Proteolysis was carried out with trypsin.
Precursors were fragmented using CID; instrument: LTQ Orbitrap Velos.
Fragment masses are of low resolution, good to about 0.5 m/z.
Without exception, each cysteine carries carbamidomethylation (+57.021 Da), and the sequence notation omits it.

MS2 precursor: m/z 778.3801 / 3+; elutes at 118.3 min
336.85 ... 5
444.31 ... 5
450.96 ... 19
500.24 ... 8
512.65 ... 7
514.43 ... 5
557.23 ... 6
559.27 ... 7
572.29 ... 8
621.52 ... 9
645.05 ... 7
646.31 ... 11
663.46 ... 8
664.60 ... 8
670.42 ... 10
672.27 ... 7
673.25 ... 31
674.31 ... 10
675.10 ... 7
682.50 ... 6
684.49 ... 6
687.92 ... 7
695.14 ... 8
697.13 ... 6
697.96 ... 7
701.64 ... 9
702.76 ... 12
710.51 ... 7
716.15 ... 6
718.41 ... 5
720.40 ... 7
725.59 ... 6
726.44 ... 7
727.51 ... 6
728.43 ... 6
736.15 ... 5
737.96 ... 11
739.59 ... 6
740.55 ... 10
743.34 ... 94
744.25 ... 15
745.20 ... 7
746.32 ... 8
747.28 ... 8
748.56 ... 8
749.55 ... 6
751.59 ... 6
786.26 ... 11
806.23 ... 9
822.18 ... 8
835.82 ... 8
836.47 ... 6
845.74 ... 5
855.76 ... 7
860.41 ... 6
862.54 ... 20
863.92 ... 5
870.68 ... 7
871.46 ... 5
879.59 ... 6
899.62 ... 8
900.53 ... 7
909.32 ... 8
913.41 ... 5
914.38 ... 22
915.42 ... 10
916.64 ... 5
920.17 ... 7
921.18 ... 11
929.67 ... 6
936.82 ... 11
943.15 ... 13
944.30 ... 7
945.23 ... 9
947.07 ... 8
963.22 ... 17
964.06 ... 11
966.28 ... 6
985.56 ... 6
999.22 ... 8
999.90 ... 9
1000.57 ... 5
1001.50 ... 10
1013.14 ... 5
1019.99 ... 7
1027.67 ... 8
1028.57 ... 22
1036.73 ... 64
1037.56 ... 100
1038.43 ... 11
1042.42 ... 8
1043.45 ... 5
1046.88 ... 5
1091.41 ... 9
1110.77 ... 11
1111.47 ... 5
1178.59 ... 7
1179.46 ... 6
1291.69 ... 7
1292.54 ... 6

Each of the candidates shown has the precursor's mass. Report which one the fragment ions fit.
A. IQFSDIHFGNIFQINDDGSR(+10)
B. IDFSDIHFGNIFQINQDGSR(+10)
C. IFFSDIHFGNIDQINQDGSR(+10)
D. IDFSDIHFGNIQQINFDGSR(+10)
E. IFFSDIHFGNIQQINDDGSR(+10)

Candidate E. Matching the b and y ions to the spectrum gives 14 for A, 5 for B, 15 for C, 5 for D and 20 for E.

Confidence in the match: 0.99
Peak assignments: y4 (444.31), y5 +D (559.27), y6 +N (673.25), y7 +I (786.26), y8 +Q (914.38), y9 +Q (1042.42), y14(2+) (806.23), y15(2+) +I (862.54), y18(2+) +FSD (1036.73), y19(2+) +F (1110.77), b7 (860.41), b10 +FGN (1178.59), b11 +I (1291.69), b11(2+) (646.31), b12(2+) +Q (710.51), y6 iso1 (674.31), y8 iso1 (915.42), y9 iso1 (1043.45), b10 iso1 (1179.46), b11 iso1 (1292.54)